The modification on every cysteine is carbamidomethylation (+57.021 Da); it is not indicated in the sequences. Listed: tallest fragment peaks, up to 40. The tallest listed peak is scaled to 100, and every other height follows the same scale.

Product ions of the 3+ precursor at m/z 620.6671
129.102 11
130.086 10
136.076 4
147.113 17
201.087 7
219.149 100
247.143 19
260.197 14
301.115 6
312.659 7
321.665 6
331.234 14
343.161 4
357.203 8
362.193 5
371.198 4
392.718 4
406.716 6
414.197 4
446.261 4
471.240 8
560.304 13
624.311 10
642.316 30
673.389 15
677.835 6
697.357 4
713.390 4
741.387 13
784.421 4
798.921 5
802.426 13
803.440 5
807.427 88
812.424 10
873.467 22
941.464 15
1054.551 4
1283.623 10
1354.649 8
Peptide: FVPGRETTVAELNDALK (99%)
PTMs: none; Formula: C82H134N22O27; Calculated mass: 1858.9789 Da; Explained intensity: 74%; From protein: Glyceraldehyde 3-phosphate dehydrogenase (CCNA_03358, A0A0H3CEP3); Protein positions: 247-263; Species: Caulobacter vibrioides; Neutral mass: 1858.979 Da
Peak labels: {"y1-H2O": 129.102, "y1-NH3": 130.086, "y1": 147.113, "int. AE": 201.087, "a2": 219.149, "b2": 247.143, "y2": 260.197, "int. NDA": 301.115, "y3": 331.234, "int. LND": 343.161, "int. LNDA": 414.197, "y4": 446.261, "y5": 560.304, "int. PGRETT": 642.316, "y6": 673.389, "y7-H2O": 784.421, "y15-NH3^2+": 798.921, "y7": 802.426, "y15^2+": 807.427, "y8": 873.467}

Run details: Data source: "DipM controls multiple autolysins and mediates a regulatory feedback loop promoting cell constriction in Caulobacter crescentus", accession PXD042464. The sample derives from Caulobacter vibrioides. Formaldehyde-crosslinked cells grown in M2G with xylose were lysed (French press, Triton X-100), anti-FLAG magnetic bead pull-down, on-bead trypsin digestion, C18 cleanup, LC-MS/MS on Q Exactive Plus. Experimental condition: strain: NA1000 derivative; material: cells; extract: anti-FLAG co-immunoprecipitation after formaldehyde crosslinking. Protease used: trypsin. Acquisition: HCD on Q Exactive Plus.